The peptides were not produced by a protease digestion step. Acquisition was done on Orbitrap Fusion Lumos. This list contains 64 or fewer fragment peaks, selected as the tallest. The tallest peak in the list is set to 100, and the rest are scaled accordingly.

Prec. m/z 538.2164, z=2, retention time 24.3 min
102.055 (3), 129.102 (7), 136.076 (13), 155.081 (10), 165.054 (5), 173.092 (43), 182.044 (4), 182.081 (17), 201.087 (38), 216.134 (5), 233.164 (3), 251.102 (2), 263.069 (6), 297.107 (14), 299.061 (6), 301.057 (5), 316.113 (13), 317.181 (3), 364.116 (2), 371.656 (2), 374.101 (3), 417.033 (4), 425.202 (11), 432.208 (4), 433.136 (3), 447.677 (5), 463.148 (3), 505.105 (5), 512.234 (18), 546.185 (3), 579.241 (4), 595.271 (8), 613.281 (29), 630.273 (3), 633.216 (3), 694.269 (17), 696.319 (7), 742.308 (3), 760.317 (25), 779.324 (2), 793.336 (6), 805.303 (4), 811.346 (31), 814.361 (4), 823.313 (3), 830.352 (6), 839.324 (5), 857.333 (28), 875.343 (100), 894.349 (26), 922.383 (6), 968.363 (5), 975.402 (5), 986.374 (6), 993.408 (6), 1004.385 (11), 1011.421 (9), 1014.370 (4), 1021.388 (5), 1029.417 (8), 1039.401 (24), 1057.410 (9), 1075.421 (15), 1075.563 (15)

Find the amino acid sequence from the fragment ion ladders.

The 2+ precursor at m/z 538.2164 corresponds to a neutral mass of 1074.418 Da.

From the C-terminus, the y series, with water plus one proton (19.018) as its origin:
y1 182.081: +163.063 = Y
y2 297.107: +115.026 = D
y3 425.202: +128.095 = K
y4 512.234: +87.032 = S
y5 613.281: +101.047 = T
y6 760.317: +147.036 = M(+15.99)
y7 875.343: +115.026 = D
y8 1004.385: +129.042 = E
Intact peptide (MH+) less the final y ion: 71.04 = A

From the N-terminus, the b series, with one proton (1.007) as its origin:
b2 201.087: +200.080 = perhaps A + E, or C + P (order unknown)
b3 316.113: +115.026 = D
b4 463.148: +147.035 = M(+15.99)
b(n) 779.324: +316.176 = a stretch that the mass alone does not identify
b(n) 894.349: +115.025 = D
Taking water and the last b ion from MH+ leaves 163.07 = Y

The matching peptide is AEDM(ox)TSKDY; 1074.418 Da is its calculated mass.

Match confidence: 99%
Matched peaks: 102.055 Imm-E, 136.076 Imm-Y, 173.092 a2, 182.081 y1, 201.087 b2, 216.134 int SK, 263.069 int DM(ox), 297.107 y2, 316.113 b3, 317.181 int TSK, 364.116 int DM(ox)T, 371.656 y6-H2O++, 425.202 y3, 432.208 int TSKD, 447.677 b8++, 463.148 b4, 512.234 y4, 546.185 b5-H2O, 595.271 y5-H2O, 613.281 y5, 633.216 b6-H2O, 696.319 y6-CH4SO, 742.308 y6-H2O, 760.317 y6, 779.324 b7, 811.346 y7-CH4SO, 830.352 b8-CH4SO, 857.333 y7-H2O, 875.343 y7, 894.349 b8, 986.374 y8-H2O, 1004.385 y8, 1075.421 p